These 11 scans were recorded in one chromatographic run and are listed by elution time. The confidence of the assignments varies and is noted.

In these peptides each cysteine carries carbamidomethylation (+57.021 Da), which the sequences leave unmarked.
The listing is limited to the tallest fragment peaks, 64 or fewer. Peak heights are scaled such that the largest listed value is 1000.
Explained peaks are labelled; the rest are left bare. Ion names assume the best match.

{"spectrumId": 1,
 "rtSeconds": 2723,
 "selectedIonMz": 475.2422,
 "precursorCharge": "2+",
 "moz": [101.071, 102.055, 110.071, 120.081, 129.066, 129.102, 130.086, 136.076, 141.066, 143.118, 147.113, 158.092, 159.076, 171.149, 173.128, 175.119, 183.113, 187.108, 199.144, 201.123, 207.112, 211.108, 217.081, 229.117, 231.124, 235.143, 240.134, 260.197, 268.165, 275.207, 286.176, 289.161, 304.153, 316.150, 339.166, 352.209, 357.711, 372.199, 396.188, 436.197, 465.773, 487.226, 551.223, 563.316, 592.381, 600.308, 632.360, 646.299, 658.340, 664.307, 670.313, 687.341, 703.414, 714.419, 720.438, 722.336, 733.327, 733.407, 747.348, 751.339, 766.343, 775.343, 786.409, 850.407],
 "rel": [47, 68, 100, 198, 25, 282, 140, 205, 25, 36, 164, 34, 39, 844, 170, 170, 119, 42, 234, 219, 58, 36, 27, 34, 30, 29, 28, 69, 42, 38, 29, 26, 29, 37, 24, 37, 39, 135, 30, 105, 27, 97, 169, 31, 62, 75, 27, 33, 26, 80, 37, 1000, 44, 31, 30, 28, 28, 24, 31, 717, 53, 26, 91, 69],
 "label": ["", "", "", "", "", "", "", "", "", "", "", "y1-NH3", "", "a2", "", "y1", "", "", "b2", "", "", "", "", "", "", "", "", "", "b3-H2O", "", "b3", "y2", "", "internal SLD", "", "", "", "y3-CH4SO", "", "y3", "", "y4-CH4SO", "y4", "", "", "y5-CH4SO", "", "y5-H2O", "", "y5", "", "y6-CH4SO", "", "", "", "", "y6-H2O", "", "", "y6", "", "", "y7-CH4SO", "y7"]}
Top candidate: VVSLDM[+15.9949]NR
Confidence: almost certain

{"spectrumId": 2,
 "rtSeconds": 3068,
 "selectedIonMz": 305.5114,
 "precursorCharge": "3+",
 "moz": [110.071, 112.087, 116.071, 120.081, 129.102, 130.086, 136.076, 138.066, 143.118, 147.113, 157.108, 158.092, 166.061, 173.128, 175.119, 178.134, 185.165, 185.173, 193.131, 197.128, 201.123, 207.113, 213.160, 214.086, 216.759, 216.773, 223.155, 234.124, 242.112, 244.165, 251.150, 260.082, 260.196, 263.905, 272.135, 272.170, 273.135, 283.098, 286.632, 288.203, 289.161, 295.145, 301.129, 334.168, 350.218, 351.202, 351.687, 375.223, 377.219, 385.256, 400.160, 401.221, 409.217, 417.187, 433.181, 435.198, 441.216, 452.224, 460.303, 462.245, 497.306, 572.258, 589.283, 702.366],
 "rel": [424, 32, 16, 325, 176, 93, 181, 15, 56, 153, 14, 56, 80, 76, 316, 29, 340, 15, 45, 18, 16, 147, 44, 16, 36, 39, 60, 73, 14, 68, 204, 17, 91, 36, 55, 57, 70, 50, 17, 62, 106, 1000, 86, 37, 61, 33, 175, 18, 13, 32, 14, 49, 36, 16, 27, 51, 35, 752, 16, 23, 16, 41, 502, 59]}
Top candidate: unknown

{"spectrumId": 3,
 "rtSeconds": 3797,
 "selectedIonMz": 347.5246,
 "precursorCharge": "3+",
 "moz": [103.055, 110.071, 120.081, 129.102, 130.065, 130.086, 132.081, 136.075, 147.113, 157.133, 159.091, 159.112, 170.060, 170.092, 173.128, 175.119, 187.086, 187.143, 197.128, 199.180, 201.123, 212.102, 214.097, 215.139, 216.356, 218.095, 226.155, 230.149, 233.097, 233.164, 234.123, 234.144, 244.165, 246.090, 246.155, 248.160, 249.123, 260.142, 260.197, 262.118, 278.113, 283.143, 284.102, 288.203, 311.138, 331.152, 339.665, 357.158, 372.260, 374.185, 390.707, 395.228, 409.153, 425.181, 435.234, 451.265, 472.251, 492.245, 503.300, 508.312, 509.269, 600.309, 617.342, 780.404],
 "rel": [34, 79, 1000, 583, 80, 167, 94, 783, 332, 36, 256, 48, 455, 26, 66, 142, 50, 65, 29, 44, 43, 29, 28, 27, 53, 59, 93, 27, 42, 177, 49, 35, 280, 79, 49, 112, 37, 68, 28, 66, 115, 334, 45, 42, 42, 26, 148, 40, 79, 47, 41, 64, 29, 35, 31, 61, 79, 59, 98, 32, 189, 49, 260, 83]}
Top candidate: no reliable match

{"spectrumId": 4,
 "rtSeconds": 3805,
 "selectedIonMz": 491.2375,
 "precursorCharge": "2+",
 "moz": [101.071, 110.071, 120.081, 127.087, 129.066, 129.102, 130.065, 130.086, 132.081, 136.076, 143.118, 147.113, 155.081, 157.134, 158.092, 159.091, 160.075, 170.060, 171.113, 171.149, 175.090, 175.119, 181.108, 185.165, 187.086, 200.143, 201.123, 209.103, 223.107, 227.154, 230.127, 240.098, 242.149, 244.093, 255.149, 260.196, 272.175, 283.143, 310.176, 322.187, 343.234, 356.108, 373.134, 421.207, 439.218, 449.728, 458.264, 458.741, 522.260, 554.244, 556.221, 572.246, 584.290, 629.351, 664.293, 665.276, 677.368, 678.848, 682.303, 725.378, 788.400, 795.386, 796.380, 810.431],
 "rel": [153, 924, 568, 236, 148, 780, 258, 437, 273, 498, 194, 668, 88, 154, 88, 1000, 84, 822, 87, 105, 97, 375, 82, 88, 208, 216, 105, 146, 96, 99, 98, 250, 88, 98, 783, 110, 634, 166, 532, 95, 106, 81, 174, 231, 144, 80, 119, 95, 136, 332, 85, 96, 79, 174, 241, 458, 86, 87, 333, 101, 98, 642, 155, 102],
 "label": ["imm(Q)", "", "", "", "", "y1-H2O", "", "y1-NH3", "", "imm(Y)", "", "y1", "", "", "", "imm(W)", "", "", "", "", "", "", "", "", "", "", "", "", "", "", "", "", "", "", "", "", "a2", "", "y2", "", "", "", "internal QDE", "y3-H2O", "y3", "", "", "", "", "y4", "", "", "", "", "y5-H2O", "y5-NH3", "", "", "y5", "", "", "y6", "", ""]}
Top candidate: WLQDEYK
Confidence: almost certain

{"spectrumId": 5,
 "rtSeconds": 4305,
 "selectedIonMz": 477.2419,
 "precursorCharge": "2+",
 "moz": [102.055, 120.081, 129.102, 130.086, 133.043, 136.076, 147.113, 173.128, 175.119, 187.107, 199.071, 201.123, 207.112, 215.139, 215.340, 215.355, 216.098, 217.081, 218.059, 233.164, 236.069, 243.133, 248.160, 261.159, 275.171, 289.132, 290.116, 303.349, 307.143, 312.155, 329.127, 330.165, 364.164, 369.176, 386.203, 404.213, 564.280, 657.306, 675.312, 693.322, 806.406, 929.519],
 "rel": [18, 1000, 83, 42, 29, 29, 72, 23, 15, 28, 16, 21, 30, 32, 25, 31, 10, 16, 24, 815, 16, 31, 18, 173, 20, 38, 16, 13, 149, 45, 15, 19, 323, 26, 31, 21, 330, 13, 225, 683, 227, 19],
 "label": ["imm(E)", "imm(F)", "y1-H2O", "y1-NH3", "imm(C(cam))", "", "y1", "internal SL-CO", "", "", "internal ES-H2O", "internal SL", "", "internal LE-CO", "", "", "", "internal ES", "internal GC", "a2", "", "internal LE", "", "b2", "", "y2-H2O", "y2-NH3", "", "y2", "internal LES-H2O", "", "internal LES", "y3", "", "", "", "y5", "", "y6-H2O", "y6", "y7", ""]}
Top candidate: FLESLGCK
Confidence: highly likely

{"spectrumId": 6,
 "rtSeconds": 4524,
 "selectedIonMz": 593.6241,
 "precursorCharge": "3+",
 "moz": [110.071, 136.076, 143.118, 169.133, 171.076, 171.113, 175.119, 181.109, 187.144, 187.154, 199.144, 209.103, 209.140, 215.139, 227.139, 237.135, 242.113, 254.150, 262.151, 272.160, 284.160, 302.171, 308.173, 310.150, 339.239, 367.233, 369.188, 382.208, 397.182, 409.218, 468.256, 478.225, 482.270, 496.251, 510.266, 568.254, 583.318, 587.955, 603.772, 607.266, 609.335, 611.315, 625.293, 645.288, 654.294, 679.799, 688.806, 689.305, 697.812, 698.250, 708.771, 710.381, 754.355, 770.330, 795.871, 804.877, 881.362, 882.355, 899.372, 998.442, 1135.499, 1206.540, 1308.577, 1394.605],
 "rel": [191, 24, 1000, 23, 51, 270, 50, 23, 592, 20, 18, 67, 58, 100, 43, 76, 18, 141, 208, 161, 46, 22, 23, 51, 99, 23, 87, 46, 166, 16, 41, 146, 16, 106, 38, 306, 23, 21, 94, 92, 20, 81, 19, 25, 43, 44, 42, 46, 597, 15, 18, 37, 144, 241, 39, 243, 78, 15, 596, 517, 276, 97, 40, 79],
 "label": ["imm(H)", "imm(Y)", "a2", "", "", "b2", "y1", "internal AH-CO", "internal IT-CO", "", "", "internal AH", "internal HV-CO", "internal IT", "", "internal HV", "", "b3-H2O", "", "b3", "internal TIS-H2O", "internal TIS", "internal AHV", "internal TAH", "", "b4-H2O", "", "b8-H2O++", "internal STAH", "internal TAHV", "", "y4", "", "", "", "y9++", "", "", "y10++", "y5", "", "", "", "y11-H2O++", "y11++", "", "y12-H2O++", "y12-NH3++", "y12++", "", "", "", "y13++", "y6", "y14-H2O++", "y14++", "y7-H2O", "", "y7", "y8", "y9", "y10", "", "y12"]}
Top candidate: GITISTAHVEYESDTR
Confidence: almost certain

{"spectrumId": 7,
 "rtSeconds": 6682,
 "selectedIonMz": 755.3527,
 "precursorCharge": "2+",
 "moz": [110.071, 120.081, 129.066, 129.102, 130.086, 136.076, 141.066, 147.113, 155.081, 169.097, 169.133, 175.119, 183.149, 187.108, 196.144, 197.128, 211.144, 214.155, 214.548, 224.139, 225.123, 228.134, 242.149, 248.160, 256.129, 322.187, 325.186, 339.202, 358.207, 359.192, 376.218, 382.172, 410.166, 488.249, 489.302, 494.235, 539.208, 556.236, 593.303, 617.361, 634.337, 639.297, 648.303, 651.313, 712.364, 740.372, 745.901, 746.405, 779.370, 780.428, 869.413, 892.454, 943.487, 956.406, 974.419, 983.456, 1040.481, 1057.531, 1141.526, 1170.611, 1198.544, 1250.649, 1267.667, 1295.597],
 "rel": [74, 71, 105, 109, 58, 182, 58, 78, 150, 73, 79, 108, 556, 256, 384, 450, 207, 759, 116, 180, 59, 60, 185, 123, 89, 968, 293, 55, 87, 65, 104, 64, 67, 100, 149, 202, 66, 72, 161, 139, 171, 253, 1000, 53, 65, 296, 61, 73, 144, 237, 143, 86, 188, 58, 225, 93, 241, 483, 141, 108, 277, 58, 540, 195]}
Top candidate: unidentified

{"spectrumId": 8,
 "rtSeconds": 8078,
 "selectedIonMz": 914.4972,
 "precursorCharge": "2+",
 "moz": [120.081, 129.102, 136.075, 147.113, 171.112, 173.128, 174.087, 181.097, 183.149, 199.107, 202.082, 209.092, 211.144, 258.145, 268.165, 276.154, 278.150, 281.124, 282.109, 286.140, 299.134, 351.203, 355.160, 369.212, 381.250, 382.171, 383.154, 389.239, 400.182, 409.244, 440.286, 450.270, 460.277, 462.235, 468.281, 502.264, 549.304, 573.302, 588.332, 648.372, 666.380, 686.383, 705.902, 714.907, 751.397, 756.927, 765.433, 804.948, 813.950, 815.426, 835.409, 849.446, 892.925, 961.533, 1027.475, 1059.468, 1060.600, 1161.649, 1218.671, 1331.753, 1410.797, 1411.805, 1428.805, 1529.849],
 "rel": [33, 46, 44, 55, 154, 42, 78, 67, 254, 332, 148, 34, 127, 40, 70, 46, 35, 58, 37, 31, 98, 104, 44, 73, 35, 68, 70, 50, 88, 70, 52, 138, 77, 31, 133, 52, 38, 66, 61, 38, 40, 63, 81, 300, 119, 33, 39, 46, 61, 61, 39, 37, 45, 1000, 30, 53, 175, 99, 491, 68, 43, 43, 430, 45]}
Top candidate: no confident match

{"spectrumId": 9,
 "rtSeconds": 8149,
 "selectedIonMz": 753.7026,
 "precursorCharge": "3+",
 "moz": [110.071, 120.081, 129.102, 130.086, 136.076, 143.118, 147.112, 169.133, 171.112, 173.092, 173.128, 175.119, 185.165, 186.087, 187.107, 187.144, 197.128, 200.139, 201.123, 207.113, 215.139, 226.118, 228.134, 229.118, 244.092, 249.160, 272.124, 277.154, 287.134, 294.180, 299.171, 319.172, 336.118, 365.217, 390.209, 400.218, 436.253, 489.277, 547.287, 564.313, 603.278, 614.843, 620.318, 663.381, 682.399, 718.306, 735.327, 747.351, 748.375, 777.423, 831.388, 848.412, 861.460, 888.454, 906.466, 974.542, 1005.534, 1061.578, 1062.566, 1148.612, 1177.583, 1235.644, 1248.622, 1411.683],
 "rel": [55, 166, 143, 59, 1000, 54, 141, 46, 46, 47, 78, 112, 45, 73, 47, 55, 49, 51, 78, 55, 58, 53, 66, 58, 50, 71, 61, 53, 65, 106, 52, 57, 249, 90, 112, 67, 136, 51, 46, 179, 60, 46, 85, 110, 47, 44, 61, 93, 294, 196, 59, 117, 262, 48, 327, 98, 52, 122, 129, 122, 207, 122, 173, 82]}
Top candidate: no confident match

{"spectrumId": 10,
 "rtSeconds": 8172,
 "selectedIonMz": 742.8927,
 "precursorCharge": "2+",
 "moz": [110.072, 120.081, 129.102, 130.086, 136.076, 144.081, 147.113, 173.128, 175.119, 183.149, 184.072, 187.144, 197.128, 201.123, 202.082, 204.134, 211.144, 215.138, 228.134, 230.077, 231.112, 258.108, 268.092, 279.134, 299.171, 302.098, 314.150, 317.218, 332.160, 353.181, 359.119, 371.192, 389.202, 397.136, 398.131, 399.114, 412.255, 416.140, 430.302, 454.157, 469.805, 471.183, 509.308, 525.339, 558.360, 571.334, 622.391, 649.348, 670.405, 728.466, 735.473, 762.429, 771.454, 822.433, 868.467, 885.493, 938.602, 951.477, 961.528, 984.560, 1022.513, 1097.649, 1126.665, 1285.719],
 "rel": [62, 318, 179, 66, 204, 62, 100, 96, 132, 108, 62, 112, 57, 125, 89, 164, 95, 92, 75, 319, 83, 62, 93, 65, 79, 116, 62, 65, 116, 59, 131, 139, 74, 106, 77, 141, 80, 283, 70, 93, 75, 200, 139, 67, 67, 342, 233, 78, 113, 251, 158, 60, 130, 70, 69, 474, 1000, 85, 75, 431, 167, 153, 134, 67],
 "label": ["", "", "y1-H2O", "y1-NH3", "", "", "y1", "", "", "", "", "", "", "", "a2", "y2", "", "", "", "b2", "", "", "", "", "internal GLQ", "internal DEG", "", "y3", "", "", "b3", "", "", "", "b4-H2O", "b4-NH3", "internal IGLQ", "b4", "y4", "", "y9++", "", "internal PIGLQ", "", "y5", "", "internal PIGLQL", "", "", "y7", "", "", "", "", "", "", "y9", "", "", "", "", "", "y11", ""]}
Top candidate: NDEGMPIGLQLIGK
Confidence: almost certain
Likely also present: ISSTLVNTVPLWR, 2+, precursor 743.43. Ions: y1 175.119, b2 201.123, b4 389.202, y4 571.334, y5 670.405, y6 771.454, y7 885.493, y8 984.560, y9 1097.649, y11 1285.719

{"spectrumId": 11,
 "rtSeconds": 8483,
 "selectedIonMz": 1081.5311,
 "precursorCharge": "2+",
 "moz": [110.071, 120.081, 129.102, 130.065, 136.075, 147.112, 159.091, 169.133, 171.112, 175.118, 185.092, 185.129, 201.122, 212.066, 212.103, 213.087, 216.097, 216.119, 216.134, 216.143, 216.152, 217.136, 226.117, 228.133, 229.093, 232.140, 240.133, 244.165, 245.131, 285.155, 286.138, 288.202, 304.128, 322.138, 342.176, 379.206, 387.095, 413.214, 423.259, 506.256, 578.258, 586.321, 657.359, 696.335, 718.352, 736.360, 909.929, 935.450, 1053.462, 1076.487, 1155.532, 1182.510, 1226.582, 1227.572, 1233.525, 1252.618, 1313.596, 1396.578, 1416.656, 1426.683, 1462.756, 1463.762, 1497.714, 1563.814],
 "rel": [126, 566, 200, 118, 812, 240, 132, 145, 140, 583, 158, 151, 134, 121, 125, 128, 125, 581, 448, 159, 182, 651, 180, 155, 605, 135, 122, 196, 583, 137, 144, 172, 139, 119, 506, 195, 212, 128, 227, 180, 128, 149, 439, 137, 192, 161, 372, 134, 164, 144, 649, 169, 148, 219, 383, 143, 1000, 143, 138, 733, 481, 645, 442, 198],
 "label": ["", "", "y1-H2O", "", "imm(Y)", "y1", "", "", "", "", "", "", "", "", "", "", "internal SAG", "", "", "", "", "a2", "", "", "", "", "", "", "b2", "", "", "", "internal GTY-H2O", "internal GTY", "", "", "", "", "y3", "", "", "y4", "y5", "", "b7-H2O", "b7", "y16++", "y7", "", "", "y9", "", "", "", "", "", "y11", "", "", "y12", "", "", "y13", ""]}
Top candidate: IMVGTYALSAGYYDAYYLK
Confidence: almost certain

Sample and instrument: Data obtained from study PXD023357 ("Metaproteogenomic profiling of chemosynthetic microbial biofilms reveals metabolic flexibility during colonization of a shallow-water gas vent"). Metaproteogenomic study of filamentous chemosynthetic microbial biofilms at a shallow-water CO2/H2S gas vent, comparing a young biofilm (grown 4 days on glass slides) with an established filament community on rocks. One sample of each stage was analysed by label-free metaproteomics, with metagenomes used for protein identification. Sample details: organism: microbial mat metagenome (Epsilon- and Gammaproteobacteria); material: filamentous microbial biofilm; setting: shallow-water marine gas vent, about 3 m depth; extract: total protein, Laemmli buffer and urea, in-gel trypsin digest; method: label-free nanoLC-MS/MS, C18, Q Exactive HF, data-dependent acquisition. Peptides were produced with trypsin as the protease.